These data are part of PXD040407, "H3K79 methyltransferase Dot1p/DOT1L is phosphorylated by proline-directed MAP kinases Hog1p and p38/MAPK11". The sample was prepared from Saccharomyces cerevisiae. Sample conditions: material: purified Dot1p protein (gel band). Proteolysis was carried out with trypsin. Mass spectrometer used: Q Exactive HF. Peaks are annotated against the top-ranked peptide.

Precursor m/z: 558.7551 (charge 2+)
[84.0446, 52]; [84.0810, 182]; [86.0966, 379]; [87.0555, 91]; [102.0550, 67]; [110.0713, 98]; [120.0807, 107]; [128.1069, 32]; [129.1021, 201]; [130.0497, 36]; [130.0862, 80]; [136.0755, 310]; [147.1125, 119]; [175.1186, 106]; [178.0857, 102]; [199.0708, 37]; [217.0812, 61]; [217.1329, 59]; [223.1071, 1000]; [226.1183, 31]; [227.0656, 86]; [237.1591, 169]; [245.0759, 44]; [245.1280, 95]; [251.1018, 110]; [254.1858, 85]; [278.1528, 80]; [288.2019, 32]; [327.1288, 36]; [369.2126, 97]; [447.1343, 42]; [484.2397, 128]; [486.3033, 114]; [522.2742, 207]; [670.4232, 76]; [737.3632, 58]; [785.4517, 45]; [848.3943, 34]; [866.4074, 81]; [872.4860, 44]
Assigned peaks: y1 +K = 147.1125, y2 +M = 278.1528, y4 +PF = 522.2742, y6 +TN = 737.3632, y7 +E = 866.4074, b2 +SY = 251.1018, y1-H2O = 129.1021, y1-NH3 = 130.0862, y7-H2O = 848.3943, a2 = 223.1071, internal PF-CO = 217.1329, internal PF = 245.1280, imm. E-H2O = 84.0446, imm. K-NH3 = 84.0810, imm. N = 87.0555, imm. E = 102.0550, imm. F = 120.0807, imm. Y = 136.0755
Ranked matches:
1. SYETNPFMK - 99%
Modified residues: none
Molecular formula: C50H73N11O16S
Theoretical neutral mass: 1115.4957 Da
Precursor mass error: -0.1 ppm
Source protein: Inactive deaminase YJL070C (YJL070C, P40361)
Protein's organism: Saccharomyces cerevisiae
Observed mass: 1115.496 Da
Residues whose order the peaks leave open: S1-Y2, T4-N5, P6-F7